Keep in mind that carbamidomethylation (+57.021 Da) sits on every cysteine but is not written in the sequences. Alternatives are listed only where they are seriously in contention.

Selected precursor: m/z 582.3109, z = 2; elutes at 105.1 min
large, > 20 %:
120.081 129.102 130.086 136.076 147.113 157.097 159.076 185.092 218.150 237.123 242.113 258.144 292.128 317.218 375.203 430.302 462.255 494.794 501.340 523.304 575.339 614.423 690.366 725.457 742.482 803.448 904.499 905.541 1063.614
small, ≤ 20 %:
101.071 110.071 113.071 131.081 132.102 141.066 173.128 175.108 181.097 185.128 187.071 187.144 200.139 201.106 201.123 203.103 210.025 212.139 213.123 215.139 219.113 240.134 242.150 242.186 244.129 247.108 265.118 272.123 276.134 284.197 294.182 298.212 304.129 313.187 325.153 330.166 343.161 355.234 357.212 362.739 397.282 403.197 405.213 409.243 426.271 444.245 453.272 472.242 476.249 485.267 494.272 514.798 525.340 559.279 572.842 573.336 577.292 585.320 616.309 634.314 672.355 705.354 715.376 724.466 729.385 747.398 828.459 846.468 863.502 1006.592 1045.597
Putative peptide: ASTTLDIKDSI
Match confidence: almost certain
Chemical formula: C49H86N12O20; Intensity explained: 17%; Order taken from the database: A1-S2, K8-S10
Identified fragments:
- 132.10: y1
- 462.26: y4
- 575.34: y5
- 690.37: y6
- 803.45: y7
- 904.50: y8
- 159.08: b2
- 201.12: y2-H2O
- 444.25: y4-H2O
- 672.36: y6-H2O
- 494.27: y9-H2O(2+)
- 141.07: b2-H2O
- 242.11: b3-H2O
- 343.16: b4-H2O
- 131.08: a2

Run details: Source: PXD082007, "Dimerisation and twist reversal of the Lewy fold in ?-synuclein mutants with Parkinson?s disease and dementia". The sample analysed here came from Homo sapiens. Sample details: material: brain; extract: sarkosyl-insoluble fraction; method: label-free LC-MS/MS, Q Exactive Plus. The sample was digested using trypsin. The peptide ions were fragmented by HCD.